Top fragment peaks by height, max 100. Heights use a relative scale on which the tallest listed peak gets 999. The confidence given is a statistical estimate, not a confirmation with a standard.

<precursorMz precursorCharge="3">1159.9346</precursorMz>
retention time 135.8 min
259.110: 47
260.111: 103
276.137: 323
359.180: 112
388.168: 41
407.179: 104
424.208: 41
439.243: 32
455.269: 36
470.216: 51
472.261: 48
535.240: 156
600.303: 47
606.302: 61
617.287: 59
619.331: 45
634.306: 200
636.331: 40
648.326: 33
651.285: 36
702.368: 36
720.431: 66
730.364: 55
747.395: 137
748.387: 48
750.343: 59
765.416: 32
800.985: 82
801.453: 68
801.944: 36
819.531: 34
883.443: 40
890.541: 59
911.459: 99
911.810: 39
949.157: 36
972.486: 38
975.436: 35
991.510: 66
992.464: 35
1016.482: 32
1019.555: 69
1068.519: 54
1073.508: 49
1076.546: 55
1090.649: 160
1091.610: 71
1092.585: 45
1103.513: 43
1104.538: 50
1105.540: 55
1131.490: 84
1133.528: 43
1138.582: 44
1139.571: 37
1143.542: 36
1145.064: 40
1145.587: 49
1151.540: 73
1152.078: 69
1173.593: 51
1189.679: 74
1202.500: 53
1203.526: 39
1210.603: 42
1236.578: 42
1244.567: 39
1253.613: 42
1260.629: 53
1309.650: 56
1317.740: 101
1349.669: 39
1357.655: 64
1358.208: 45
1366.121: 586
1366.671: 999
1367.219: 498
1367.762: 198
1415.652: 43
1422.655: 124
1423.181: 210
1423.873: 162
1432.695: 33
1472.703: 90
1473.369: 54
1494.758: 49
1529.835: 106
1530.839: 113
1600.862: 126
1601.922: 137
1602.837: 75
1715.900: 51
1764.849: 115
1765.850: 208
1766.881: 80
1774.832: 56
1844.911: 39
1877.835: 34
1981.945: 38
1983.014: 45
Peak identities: 259.110: b2-NH3 | 276.137: b2 | 407.179: b3 | 535.240: b4 | 606.302: a5 | 617.287: b5-NH3 | 634.306: b5 | 720.431: y6 | 730.364: b6-NH3 | 747.395: b6 | 890.541: y8 | 972.486: b8 | 991.510: y18++ | 1076.546: y20++ | 1173.593: y22++ | 1189.679: y11 | 1253.613: y23++ | 1357.655: y25-NH3++ | 1529.835: y14 | 1530.839: y14 isotope | 1600.862: y15 | 1715.900: y16 | 1877.835: b16
Suggested sequence: FQMQVLPQC[Carbamidomethyl]GHAVHEDAPDKVAEAVATFLIR, probability 0.90
Modified residues: carbamidomethylation on C9 | Formula: C154H241N43O45S2 | Error: +14.0 ppm | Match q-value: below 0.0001 | Protein match: Protein phosphatase methylesterase 1 (PPME1, Q9Y570) | Location: 339-369 | Species: Homo sapiens | Stretches of unproven order: F1-Q2, P7-Q8, G10-H11, A12-V13, H14-E15, P18-K20, V21-E23, A24-V25, A26-R31

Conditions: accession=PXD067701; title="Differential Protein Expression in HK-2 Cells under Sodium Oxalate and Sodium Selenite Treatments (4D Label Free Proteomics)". The sample material stems from Homo sapiens. Experimental condition: strain: HK-2; material: cells. Digestion of the proteins employed trypsin. Instrument: Q Exactive (fragmentation by HCD).